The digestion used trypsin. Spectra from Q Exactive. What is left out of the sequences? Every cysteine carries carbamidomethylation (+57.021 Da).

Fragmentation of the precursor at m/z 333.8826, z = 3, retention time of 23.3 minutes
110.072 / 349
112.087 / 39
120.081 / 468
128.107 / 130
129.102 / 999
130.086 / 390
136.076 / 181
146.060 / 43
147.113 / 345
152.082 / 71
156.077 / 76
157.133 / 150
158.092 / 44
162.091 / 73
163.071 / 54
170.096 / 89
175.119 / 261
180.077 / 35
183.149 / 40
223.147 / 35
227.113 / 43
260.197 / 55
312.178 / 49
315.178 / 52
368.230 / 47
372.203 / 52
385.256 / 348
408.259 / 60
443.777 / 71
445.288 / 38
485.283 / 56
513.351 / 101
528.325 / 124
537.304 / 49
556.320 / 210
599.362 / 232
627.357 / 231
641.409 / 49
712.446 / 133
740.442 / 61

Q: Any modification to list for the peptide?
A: Nope.

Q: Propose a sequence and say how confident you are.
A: {"LASRLQALK": "99%"}

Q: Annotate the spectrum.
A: 147.113 (y1), 260.197 (y2), 408.259 (y7++), 443.777 (y8++), 740.442 (b7), 129.102 (y1-H2O), 130.086 (y1-NH3), 157.133 (a2), 712.446 (a7), 112.087 (imm. R-NH3)

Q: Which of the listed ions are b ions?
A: b7.